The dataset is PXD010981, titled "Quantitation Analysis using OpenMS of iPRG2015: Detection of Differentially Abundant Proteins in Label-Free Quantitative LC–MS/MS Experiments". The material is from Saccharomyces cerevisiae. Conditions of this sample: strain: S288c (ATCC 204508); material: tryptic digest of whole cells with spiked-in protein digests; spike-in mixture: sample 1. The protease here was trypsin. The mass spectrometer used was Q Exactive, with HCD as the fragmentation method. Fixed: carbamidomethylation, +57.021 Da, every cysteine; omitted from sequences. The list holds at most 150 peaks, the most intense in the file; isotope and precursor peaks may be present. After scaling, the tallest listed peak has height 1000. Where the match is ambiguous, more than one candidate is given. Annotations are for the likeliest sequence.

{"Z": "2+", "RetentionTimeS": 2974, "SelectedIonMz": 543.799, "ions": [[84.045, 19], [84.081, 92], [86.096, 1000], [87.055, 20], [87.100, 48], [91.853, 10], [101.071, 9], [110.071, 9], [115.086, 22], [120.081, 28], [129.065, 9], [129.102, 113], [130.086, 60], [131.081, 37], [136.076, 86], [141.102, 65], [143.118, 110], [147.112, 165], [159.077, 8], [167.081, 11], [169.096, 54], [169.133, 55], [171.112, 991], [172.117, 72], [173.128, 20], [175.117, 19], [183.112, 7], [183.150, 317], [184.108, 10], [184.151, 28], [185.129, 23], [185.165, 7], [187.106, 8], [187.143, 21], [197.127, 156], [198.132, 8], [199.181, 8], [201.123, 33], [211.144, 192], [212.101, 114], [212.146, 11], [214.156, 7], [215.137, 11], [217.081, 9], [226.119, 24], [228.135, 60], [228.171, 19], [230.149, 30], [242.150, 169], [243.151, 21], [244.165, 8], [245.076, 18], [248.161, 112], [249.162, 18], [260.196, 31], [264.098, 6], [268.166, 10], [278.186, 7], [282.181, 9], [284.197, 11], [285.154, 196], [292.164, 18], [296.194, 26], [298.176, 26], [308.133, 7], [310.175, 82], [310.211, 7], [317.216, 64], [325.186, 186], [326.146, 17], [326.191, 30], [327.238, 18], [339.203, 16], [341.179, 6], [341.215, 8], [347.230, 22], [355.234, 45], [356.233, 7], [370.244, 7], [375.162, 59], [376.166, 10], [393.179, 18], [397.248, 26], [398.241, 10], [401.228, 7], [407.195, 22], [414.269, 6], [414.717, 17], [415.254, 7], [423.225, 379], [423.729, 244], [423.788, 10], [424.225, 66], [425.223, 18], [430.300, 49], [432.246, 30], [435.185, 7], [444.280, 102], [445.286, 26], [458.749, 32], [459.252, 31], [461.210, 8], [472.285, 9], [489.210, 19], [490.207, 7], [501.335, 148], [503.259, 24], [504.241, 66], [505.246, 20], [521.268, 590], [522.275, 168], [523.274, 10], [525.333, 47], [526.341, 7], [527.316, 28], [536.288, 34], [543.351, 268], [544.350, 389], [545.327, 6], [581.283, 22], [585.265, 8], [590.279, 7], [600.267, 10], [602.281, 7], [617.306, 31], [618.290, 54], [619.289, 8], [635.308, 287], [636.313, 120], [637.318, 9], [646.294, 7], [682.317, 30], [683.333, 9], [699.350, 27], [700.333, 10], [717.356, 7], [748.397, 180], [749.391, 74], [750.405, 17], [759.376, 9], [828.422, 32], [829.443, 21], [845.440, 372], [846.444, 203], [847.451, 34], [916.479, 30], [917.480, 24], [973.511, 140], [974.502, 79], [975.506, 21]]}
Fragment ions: {"147.112": "y1", "310.175": "y2", "521.268": "y4", "635.308": "y5", "748.397": "y6", "845.440": "y7", "423.225": "y7^2", "916.479": "y8", "458.749": "y8^2", "973.511": "y9", "171.112": "b2", "242.150": "b3", "339.203": "b4", "129.102": "y1-18", "130.086": "y1-17", "292.164": "y2-18", "407.195": "y3-17", "503.259": "y4-18", "504.241": "y4-17", "618.290": "y5-17", "828.422": "y7-17", "414.717": "y7-17^2", "143.118": "a2", "214.156": "a3", "101.071": "int GA-28", "129.065": "int GA", "141.102": "int AP-28", "169.096": "int AP", "183.150": "int PL-28", "184.108": "int NP-28", "211.144": "int PL", "212.101": "int NP", "226.119": "int GAP", "228.135": "int LN", "282.181": "int APL", "325.186": "int PLN", "326.146": "int NPN", "375.162": "int PNY", "489.210": "int NPNY", "84.081": "imm. K-17", "86.096": "imm. L/I", "87.055": "imm. N", "136.076": "imm. Y", "87.100": "imm. L/I M+1", "172.117": "b2 M+1", "184.151": "int PL-28 M+1", "212.146": "int PL M+1", "243.151": "b3 M+1", "326.191": "int PLN M+1", "376.166": "int PNY M+1", "423.729": "y7^2 M+1", "459.252": "y8^2 M+1", "505.246": "y4-17 M+1", "522.275": "y4 M+1", "523.274": "y4 M+2", "619.289": "y5-17 M+1", "636.313": "y5 M+1", "637.318": "y5 M+2", "846.444": "y7 M+1", "847.451": "y7 M+2", "917.480": "y8 M+1"}
Shortlist:
1. IGAPLNPNYK 0.99
Modifications: none; Molecular formula: C50H79N13O14; Monoisotopic mass: 1085.5869 Da; Bonds covered: 8 of 9; Protein match: Oxalate--CoA ligase (PCS60, P38137); Order not fixed by the main ion series: P7-N8